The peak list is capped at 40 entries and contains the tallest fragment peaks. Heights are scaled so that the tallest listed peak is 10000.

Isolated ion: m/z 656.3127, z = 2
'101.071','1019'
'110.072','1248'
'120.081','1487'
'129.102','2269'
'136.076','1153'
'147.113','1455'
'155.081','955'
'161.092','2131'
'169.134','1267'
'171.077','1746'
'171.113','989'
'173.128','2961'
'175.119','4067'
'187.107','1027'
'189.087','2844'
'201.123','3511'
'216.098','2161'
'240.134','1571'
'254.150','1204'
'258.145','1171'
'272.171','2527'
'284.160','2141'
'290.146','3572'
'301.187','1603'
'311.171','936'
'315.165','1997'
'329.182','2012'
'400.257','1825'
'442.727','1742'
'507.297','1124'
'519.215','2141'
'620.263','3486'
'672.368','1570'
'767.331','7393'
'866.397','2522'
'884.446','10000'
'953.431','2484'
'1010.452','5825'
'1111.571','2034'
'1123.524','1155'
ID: TSLGSVFTGGDDR (99%)
Modified residues: none; Molecular formula: C54H86N16O22; Theoretical neutral mass: 1310.6103 Da; Mass error: +0.4 ppm; Explained intensity: 59%; Bond coverage: 9 of 12; Protein: WD domain G-beta repeat/PBS lyase HEAT-like repeat protein (MXAN_0142, Q1DFZ8); Protein positions: 294-306; Species: Myxococcus xanthus; Measured neutral mass: 1310.611 Da
Assignments: imm F 120.081; a2 161.092; b2-H2O 171.077; internal LG 171.113; internal SL-CO 173.128; y1 175.119; internal SV 187.107; b2 189.087; internal SL 201.123; internal TGG 216.098; internal SLG-H2O 240.134; internal SLG 258.145; b3-H2O 284.160; y2 290.146; y5 519.215; y6 620.263; y7 767.331; y8 866.397; y9 953.431; y10 1010.452

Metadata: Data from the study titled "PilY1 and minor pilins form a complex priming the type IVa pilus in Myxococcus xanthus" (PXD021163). Source organism: Myxococcus xanthus DK 1622. Conditions of this sample: strain: DK1622 derivative. Enzyme: trypsin. Instrument for these spectra: Q Exactive.